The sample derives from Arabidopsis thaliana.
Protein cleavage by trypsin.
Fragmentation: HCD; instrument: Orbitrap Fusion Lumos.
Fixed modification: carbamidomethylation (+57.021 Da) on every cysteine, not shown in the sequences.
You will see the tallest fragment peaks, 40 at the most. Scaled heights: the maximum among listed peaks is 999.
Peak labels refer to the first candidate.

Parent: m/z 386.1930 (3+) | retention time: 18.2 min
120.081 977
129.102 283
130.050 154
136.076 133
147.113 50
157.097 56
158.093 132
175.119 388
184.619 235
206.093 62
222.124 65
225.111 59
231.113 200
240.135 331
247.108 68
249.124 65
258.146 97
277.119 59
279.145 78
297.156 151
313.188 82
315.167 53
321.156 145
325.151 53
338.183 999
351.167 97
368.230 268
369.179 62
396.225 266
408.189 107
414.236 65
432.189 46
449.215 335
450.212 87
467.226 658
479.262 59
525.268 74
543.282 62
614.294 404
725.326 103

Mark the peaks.
  175.119 y1 +R
  338.183 y2 +Y
  467.226 y3 +E
  614.294 y4 +F
  450.212 y7++ +GVE
  258.146 b2 +EK
  315.167 b3 +G
  414.236 b4 +V
  543.282 b5 +E
  158.093 y1-NH3
  321.156 y2-NH3
  449.215 y3-H2O
  225.111 y3-H2O++
  725.326 y5-H2O
  240.135 b2-H2O
  297.156 b3-H2O
  396.225 b4-H2O
  525.268 b5-H2O
  129.102 internal GV-CO
  157.097 internal GV
  249.124 internal EF-CO
  277.119 internal EF
  120.081 immonium F
  136.076 immonium Y

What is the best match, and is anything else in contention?
EKGVEFEYR
Estimated confidence: confident

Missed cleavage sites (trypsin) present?
The enzyme failed to cut after K2, giving a count of 1.